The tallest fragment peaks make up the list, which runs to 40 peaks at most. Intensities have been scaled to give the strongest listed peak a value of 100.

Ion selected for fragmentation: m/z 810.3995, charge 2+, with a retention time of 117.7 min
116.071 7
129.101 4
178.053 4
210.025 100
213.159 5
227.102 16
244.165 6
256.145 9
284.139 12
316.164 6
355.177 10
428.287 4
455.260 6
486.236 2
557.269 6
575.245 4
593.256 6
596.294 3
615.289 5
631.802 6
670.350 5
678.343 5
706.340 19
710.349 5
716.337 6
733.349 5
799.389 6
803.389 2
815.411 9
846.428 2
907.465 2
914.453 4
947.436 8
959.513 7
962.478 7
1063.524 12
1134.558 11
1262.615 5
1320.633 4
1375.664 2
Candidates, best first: {"YGDKEIPGSPFAIEP": "99%"}
PTMs: none
Elemental formula: C75H110N16O24
Precursor mass error: -2.1 ppm
Cleavages seen: 8 of 14
Protein: Calponin-homology (CH) domain-containing protein (fln-1, U4PBJ9)
Protein's organism: Caenorhabditis elegans
Order not fixed by the main ion series: Y1-E5, G8-S9, P10-F11
Labelled peaks: y1 at 116.071, y9 at 914.453, b5 at 593.256, b6 at 706.340, b7 at 803.389, b9 at 947.436, b11²⁺ at 596.294, b12 at 1262.615, b12²⁺ at 631.802, b13 at 1375.664, y2-H2O at 227.102, y8-H2O at 799.389, b5-H2O at 575.245, a6 at 678.343, int PFA at 316.164, int PGSPF at 486.236, int PGSPFA at 557.269

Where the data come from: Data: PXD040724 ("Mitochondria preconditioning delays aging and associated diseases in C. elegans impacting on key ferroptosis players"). The sample was taken from Caenorhabditis elegans. Proteins were cut into peptides with trypsin. Tandem mass spectra were obtained on Q Exactive.